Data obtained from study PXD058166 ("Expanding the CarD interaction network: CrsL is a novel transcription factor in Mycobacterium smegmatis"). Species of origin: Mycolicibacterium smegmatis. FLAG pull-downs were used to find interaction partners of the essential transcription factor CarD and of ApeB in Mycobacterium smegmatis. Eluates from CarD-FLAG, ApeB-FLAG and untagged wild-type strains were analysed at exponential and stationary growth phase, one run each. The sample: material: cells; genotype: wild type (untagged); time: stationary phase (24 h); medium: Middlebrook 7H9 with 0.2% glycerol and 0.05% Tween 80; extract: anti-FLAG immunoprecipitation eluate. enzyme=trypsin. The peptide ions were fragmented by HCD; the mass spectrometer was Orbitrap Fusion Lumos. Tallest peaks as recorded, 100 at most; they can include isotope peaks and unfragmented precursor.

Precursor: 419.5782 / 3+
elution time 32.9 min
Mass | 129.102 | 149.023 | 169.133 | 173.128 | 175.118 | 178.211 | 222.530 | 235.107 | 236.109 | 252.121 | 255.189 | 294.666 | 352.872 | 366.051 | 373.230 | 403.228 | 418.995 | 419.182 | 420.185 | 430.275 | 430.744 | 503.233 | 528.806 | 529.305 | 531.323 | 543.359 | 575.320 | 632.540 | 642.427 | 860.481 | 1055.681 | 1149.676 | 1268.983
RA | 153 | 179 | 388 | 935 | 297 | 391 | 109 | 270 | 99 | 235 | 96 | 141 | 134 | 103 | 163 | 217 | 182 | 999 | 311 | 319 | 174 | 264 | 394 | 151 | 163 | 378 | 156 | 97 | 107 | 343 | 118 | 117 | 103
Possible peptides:
1. SLPVDTLKIDR 0.99
Modified residues: none; Calculated mass: 1255.7136 Da; Precursor mass error: -0.7 ppm; Share of listed intensity explained: 36%; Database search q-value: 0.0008; Protein's organism: Mycolicibacterium smegmatis; Precursor neutral mass: 1255.713 Da; Order not shown by the fragments: S1-L2, P3-V4, T6-L7, I9-D10
Assigned peaks: 173.128 = a2 | 175.118 = y1 | 352.872 = y9+++ | 373.230 = y6++ | 403.228 = y3 | 430.744 = y7++ | 528.806 = y9++ | 529.305 = y9++ isotope | 531.323 = y4 | 860.481 = y7
Likely co-fragmented peptide: HLHDIVLGVVR/3 at m/z 419.92, with 430.275 = y4 | 503.233 = b4 | 543.359 = y5 | 642.427 = y6